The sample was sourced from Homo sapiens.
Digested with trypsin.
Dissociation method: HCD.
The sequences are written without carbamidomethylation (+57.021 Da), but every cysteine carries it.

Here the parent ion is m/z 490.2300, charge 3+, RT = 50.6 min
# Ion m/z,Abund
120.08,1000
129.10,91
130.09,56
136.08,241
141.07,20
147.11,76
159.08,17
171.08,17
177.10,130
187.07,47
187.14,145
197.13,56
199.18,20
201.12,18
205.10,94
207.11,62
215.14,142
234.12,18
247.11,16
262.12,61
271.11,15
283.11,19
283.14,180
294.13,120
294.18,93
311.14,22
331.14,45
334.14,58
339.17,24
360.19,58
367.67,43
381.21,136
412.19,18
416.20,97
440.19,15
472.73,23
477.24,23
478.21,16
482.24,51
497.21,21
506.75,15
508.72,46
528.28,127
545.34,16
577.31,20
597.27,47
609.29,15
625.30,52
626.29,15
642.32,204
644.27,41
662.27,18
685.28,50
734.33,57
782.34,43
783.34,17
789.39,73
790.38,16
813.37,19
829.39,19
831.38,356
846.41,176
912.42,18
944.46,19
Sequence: FGESTTGFNFSFK
Chance of being right: 99%
Theoretical neutral mass: 1467.6670 Da
Precursor error: +0.8 ppm
Measured neutral mass: 1467.668 Da
Order not fixed by the main ion series: F1-G2, S4-T6
What each peak is:
120.08 Imm-F
642.32 y5
846.41 y7
381.21 y3
177.10 a2
528.28 y4
205.10 b2
294.18 y2
129.10 y1-H2O
147.11 y1
789.39 y6
262.12 int(FN)
334.14 b3
130.09 y1-NH3
625.30 y5-NH3
187.07 int(GE)
141.07 int(TG-H2O)
829.39 y7-NH3
234.12 int(FN-CO)
662.27 b7-H2O
159.08 int(TG)